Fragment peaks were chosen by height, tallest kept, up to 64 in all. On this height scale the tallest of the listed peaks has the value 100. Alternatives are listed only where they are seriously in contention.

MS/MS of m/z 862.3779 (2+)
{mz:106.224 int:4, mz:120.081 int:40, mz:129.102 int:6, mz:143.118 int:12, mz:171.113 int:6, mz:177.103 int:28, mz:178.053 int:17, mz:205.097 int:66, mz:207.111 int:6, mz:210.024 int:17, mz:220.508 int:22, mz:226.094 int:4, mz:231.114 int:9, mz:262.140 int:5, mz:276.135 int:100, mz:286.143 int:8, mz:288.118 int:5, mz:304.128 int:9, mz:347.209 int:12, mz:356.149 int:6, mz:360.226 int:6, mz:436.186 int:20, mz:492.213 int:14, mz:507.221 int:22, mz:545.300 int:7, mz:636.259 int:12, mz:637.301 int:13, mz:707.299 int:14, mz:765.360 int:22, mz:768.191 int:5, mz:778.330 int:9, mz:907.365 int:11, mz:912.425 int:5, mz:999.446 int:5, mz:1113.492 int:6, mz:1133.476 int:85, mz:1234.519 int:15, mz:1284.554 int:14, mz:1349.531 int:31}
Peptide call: GFAVDTPEEAAEAC(pam)DK
Probability: 90%
Mods: propionamide on C14; Formula: C72H110N18O29S; Calculated monoisotopic mass: 1722.7407 Da; Bonds covered: 12 of 15; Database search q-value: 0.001; Stretches of unproven order: G1-F2, P7-E8, D15-K16
Peak labels:
276.135 b3+
1133.476 y10+
205.097 b2+
120.081 imm. F
1349.531 y12+
177.103 a2+
507.221 y4+
436.186 y3+
1234.519 y11+
707.299 y6+
636.259 y5+
143.118 int. AV-CO
907.365 y8+
778.330 y7+
129.102 y1-H2O+
171.113 int. AV
999.446 b10-H2O+
262.140 y2+

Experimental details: Digest: trypsin. Mass spectrometer: Orbitrap Fusion. Note that fragments of known charge are reported as if singly charged.